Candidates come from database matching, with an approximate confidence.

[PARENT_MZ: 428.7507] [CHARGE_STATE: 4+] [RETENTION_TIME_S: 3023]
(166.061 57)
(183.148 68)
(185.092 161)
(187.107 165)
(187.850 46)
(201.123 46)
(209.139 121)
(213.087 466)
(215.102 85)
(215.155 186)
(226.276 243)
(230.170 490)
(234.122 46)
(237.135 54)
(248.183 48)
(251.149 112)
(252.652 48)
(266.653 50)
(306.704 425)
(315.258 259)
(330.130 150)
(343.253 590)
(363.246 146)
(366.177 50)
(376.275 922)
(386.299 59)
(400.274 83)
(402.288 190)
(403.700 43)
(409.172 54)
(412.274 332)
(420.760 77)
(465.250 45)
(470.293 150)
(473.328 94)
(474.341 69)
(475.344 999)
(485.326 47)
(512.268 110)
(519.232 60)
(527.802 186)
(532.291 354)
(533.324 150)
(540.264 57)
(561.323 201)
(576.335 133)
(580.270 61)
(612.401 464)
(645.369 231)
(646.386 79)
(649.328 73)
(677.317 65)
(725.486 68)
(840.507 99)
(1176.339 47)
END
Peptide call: [+229.1629]-ISMPDVDLHVK[+229.1629] 0.99
Mods: a TMT 6/10/11-plex tag on the N-terminus and a TMT 6/10/11-plex tag on K11 | Chemical formula: C71[13C]8H132N16[15N]2O21S | Theoretical neutral mass: 1710.9744 Da | Precursor error: -0.4 ppm | Cleavages seen: 9 of 10 | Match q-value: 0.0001 | Source protein: Neuroblast differentiation-associated protein AHNAK (AHNAK, Q09666) | Species: Homo sapiens | Neutral mass: 1710.974 Da | Stretches of unproven order: S2-M3
Peak assignments:
m/z 475.344: y(2)
m/z 376.275: y(1)
m/z 343.253: b(1)
m/z 230.170: whole tag
m/z 213.087: internal PD
m/z 612.401: y(3)
m/z 306.704: y(3)^2+
m/z 412.274: b(2)-18
m/z 315.258: a(1)
m/z 561.323: b(3)
m/z 402.288: a(2)
m/z 527.802: y(7)^2+
m/z 187.107: internal DV-28
m/z 185.092: internal PD-28
m/z 470.293: y(6)^2+
m/z 330.130: internal DVD
m/z 533.324: a(3)
m/z 363.246: y(4)^2+
m/z 576.335: y(8)^2+
m/z 209.139: internal HV-28
m/z 251.149: internal LH
m/z 840.507: y(5)
m/z 215.102: internal DV
m/z 420.760: y(5)^2+
m/z 725.486: y(4)
m/z 540.264: internal PDVDL
m/z 237.135: internal HV
m/z 366.177: internal DLH

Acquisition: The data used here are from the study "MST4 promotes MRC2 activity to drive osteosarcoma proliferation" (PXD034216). Source organism: Homo sapiens. Sample details: strain: SaOS-2; material: osteosarcoma cells; tmt mix: MST4 overexpression and empty vector control, three replicates each. Protease used: trypsin. Acquired on Orbitrap Fusion with HCD.